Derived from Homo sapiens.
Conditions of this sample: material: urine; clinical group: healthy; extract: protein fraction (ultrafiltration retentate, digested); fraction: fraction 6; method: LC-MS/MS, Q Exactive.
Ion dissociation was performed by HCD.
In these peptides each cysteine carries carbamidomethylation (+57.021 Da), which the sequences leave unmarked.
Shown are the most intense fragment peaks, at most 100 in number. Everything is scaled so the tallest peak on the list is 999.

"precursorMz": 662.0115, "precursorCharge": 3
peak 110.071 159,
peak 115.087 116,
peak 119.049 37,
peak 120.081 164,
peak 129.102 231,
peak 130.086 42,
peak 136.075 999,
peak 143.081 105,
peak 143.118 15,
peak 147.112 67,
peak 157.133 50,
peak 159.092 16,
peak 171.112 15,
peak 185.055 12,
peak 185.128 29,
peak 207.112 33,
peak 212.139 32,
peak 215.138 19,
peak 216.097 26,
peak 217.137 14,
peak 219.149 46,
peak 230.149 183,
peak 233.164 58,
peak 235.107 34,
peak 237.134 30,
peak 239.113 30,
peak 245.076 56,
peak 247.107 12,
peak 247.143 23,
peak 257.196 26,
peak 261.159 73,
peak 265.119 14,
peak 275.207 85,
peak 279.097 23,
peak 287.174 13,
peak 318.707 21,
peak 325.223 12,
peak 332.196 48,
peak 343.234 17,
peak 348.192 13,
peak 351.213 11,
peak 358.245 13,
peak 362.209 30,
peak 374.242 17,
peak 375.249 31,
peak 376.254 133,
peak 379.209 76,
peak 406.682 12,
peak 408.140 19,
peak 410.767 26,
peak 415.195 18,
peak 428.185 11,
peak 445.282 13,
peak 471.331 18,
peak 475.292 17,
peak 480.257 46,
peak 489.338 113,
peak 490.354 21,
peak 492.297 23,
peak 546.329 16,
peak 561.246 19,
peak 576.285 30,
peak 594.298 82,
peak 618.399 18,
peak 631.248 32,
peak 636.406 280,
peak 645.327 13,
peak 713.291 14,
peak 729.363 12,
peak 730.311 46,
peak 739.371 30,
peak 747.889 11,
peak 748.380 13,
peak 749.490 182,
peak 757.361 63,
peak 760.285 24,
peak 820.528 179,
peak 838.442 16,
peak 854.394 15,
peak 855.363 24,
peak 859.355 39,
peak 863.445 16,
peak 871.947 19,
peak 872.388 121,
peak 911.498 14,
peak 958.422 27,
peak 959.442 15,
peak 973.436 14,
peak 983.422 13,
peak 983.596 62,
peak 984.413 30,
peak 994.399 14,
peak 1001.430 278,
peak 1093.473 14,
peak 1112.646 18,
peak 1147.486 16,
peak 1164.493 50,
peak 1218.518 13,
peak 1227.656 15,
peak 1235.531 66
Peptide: [Carbamyl]-VVHTNYDEYAIFLTKK, probability 0.99
Calculated monoisotopic mass: 1983.0102 Da | Precursor mass error: +1.3 ppm | Intensity explained: 87% | Bonds covered: 15 of 15 | Protein's organism: Homo sapiens | Measured neutral mass: 1983.013 Da
Fragment ions:
  110.071 imm H
  115.087 a1
  120.081 imm F
  129.102 y1-H2O
  130.086 y1-NH3
  136.075 imm Y
  143.081 b1
  147.112 y1
  157.133 int(AI-CO)
  185.128 int(AI)
  207.112 int(YA-CO)
  212.139 int(TK-H2O)
  215.138 int(LT)
  216.097 int(TN)
  230.149 int(TK)
  233.164 int(IF-CO)
  235.107 int(YA)
  237.134 int(VH)
  239.113 int(HT)
  245.076 int(DE)
  257.196 y2-H2O
  261.159 int(IF)
  275.207 y2
  279.097 int(YD)
  318.707 y5 2+
  325.223 int(LTK-H2O)
  332.196 int(AIF)
  343.234 int(LTK)
  348.192 int(YAI)
  351.213 a3
  358.245 y3-H2O
  362.209 int(FLT)
  374.242 int(IFL)
  375.249 y6 2+
  376.254 y3
  379.209 b3
  408.140 int(YDE)
  410.767 y7 2+
  428.185 b7-NH3 2+
  445.282 int(AIFL)
  471.331 y4-H2O
  475.292 int(IFLT)
  480.257 b4
  489.338 y4
  492.297 y8 2+
  576.285 b5-H2O
  594.298 b5
  618.399 y5-H2O
  636.406 y5
  729.363 a6
  749.490 y6
  757.361 b6
  820.528 y7
  855.363 b7-NH3
  871.947 y14 2+
  872.388 b7
  973.436 a8
  983.422 b8-H2O
  983.596 y8
  1001.430 b8
  1164.493 b9
  1227.656 y10
  1235.531 b10